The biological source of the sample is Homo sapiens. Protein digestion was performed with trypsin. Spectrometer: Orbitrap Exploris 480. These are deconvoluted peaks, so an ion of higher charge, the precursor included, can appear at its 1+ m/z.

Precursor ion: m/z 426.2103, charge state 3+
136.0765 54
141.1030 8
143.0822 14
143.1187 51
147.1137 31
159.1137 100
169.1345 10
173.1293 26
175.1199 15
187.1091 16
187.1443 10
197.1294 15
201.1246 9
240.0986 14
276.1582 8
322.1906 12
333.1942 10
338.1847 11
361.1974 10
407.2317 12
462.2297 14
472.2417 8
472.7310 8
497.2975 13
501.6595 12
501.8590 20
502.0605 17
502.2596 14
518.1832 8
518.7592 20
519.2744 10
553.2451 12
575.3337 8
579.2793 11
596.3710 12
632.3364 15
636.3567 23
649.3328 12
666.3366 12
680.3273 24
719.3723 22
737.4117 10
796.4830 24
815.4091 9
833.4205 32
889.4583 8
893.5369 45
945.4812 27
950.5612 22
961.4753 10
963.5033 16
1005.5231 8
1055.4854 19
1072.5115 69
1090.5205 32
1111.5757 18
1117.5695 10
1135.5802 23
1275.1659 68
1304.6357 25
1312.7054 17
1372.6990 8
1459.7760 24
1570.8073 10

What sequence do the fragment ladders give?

With m/z 426.2103 and charge 3+, the precursor has a neutral mass of 1275.609 Da.

y series, C-terminal residue first, counted from water plus a proton (19.018):
y1 147.1137: +128.0959 = K
y2 333.1942: +186.0805 = W
y4 575.3337: +242.1395 = a gap, perhaps E + L/I, or K + N
y6 833.4205: +258.0868 = maybe E + E
y7 961.4753: +128.0548 = Q
y8 1090.5205: +129.0452 = E
Remainder from the last y ion to MH+: 186.10 = a gap, perhaps W, or S + V

Together the steps give [186.10]EQ[258.0868][242.1395]WK, with each open stretch written as its mass.

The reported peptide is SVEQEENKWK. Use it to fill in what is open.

The gap of 186.10 is SV, calculated 186.100.
The gap of 258.0868 is EE, calculated 258.085.
The gap of 242.1395 is NK, calculated 242.138.
Its calculated mass is 1275.610 Da, and the precursor gives 1275.609.

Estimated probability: 99%
Peak labels: a2 = 159.1137, y8-18 = 1072.5115, y6 = 833.4205, y8 = 1090.5205, y1 = 147.1137, b2 = 187.1091, y7 = 961.4753, y2 = 333.1942, y6-18 = 815.4091, y7-17(2+) = 472.7310, y4 = 575.3337, y7-18(2+) = 472.2417